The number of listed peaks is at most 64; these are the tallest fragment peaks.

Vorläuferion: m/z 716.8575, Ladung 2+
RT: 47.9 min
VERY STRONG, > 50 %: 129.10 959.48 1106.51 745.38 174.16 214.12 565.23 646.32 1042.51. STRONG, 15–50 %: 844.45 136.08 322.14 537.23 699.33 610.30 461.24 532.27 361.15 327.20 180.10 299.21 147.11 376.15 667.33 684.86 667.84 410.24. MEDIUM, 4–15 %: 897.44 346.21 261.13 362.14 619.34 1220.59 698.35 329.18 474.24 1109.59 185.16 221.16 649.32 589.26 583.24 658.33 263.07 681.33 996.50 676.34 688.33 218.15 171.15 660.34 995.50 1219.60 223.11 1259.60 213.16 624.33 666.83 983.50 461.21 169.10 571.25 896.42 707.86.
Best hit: GGVIM(+15.99)DVVNADQAK (confident)
Modifications: oxidation on M5
Calculated monoisotopic mass: 1431.7028 Da
Precursor error: -1.6 ppm
Intensity explained: 63%
Cleavages seen: 11 of 13
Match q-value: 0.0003
Protein: pyridoxal 5'-phosphate synthase (glutamine hydrolyzing) (SNZ1, Q5AIA6)
Protein positions: 16-29
Taxon: Candida albicans
Measured neutral mass: 1431.700 Da
Ion assignments: y1-H2O = 129.10, y1 = 147.11, int VI-CO = 185.16, int VI = 213.16, b3 = 214.12, y2 = 218.15, int IM(+15.99) = 261.13, int M(+15.99)D = 263.07, a4 = 299.21, b4 = 327.20, y3-NH3 = 329.18, y3 = 346.21, int M(+15.99)DV = 362.14, int IM(+15.99)D = 376.15, b5-CH4SO = 410.24, int M(+15.99)DVV = 461.21, y4 = 461.24, b5 = 474.24, y5 = 532.27, b6-H2O = 571.25, b6 = 589.26, y11++ = 610.30, b7-CH4SO = 624.33, y6 = 646.32, a7 = 660.34, p-CH4SO++ = 684.86, b7 = 688.33, y7 = 745.38, y8 = 844.45, y9 = 959.48, y10-CH4SO = 1042.51, y10 = 1106.51, y11 = 1219.60

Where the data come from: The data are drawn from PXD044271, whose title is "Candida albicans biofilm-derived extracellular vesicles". organism=Candida albicans. The sample: strain: SC5314; material: biofilm-derived extracellular vesicles; medium: RPMI 1640 with HEPES; time: 48 h biofilm growth. Protein cleavage by trypsin. Instrument for these spectra: Q Exactive HF.